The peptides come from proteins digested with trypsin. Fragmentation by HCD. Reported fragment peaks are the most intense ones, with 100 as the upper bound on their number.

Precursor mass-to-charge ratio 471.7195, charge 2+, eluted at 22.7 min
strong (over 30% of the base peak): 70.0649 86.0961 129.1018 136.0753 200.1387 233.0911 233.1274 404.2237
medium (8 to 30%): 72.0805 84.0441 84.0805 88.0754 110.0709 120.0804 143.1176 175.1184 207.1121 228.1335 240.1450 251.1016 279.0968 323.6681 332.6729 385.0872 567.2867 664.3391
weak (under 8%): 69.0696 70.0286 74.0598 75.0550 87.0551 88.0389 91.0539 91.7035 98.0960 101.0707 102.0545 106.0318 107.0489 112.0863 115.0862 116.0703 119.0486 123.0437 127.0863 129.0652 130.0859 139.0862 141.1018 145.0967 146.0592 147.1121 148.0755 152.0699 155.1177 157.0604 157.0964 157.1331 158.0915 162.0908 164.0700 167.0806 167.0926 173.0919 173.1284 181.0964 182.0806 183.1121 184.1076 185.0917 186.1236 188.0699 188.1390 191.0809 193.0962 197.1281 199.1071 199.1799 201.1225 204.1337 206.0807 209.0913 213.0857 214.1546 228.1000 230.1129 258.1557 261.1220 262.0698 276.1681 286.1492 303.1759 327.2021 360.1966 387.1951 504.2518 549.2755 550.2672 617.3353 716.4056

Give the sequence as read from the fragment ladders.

The precursor at m/z 471.7195, charge 2+, has a neutral mass of 941.424 Da.

In the y series, reading runs from the C-terminus and begins at water plus a proton (19.018):
y1 175.1184: +156.1006 = R
y2 303.1759: +128.0575 = Q
y3 404.2237: +101.0478 = T
y4 567.2867: +163.0630 = Y
y5 664.3391: +97.0524 = P
Subtract the last y ion from the whole peptide (MH+): 278.09 = a gap that may be D + Y, or F + M, or M + M(+15.99) (this step gives no order)

These singly charged ions give only part of the sequence: <278.09>PYTQR.

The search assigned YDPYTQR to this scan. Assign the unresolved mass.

YD weighs 278.090, for the gap of 278.09.
Its calculated mass is 941.424 Da, and the precursor gives 941.424.

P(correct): 0.98
What each peak is:
- y1 +R, 175.1184
- y2 +Q, 303.1759
- y3 +T, 404.2237
- y4 +Y, 567.2867
- y5 +P, 664.3391
- y5++, 332.6729
- b2 +YD, 279.0968
- y1-NH3, 158.0915
- y2-NH3, 286.1492
- y3-NH3, 387.1951
- y4-H2O, 549.2755
- y5-H2O++, 323.6681
- a2, 251.1016
- imm. P, 70.0649
- imm. T, 74.0598
- imm. Q-NH3, 84.0441
- imm. D, 88.0389
- imm. Q, 101.0707
- imm. R-NH3, 112.0863
- imm. Y, 136.0753